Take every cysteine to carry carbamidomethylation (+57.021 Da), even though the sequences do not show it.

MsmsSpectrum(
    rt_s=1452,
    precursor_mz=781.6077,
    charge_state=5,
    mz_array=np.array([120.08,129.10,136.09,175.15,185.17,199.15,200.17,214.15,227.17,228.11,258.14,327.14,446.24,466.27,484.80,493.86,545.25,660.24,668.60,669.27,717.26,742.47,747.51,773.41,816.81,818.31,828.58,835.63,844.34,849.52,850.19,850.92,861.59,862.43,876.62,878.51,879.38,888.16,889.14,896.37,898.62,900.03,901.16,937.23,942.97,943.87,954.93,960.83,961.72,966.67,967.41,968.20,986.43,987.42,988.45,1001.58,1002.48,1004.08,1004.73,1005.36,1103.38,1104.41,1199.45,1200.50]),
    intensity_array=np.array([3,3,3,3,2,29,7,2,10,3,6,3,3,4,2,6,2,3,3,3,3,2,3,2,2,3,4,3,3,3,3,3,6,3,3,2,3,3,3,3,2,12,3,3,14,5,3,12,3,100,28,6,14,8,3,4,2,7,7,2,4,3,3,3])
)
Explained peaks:
| m/z | ion |
|---|---|
| 175.15 | y1+ |
| 446.24 | y4+ |
| 545.25 | y5+ |
| 660.24 | y6+ |
| 717.26 | y7+ |
| 818.31 | y8+ |
| 986.43 | y10+ |
| 1200.50 | y12+ |
| 258.14 | b3+ |
| 120.08 | Imm-F |
| 987.42 | y10+ isotope |
Best match: SGIVNIEDSGDKCQVVSVHKPGFHLTIPATGDVVTAR - strong
PTMs: only the fixed ones
Elemental formula: C169H275N49O55S
Calculated monoisotopic mass: 3902.9949 Da
Mass error: +1.9 ppm
Matched intensity: 13%
Backbone bonds with an ion: 9 of 36
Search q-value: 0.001
Protein match: Csl4 (Csl4, Q9VKJ4)
Location: 42-78
Taxon: Drosophila melanogaster
Neutral mass: 3903.002 Da

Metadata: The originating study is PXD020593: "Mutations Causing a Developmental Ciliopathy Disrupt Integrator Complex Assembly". Species in the dataset: Drosophila melanogaster and Homo sapiens. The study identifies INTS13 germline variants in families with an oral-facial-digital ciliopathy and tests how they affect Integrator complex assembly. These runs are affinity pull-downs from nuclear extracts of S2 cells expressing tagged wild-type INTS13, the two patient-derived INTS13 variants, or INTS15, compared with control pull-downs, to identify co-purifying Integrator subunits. Digestion: trypsin. Acquisition instrument: Orbitrap Fusion. Fragments were measured at unit resolution, so match them within 0.5 m/z.